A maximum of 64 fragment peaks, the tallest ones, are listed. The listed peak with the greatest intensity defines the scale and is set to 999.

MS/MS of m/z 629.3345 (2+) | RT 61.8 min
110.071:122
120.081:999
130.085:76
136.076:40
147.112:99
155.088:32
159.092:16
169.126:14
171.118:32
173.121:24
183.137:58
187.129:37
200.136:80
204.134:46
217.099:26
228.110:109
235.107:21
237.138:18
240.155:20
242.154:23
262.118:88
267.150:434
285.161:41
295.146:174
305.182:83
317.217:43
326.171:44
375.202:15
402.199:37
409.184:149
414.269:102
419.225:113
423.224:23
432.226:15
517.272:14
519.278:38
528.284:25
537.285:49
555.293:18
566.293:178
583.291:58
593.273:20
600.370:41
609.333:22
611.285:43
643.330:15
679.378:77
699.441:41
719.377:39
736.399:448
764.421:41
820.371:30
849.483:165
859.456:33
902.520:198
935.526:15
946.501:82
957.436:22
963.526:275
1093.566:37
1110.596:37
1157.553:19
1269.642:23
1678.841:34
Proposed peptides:
#1 FFNLGLFNTGK (99%)
Modified residues: none | Formula: C61H88N14O15 | Theoretical neutral mass: 1256.6554 Da | Matched intensity: 67% | Cleavages seen: 10 of 10 | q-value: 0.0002 | Precursor neutral mass: 1256.654 Da | Specificity: one end was not made by the enzyme
Peaks accounted for: Imm-F 120.081, y_1-NH3 130.085, y_1 147.112, y_2 204.134, int FN 262.118, a_2 267.150, b_2 295.146, y_3 305.182, int FNL 375.202, y_4-NH3 402.199, b_3 409.184, y_4 419.225, int FNLG 432.226, y_5 566.293, y_6 679.378, y_7-NH3 719.377, y_7 736.399, y_8 849.483, y_9-NH3 946.501, y_9 963.526, y_10 1110.596

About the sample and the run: Digestion enzyme: trypsin.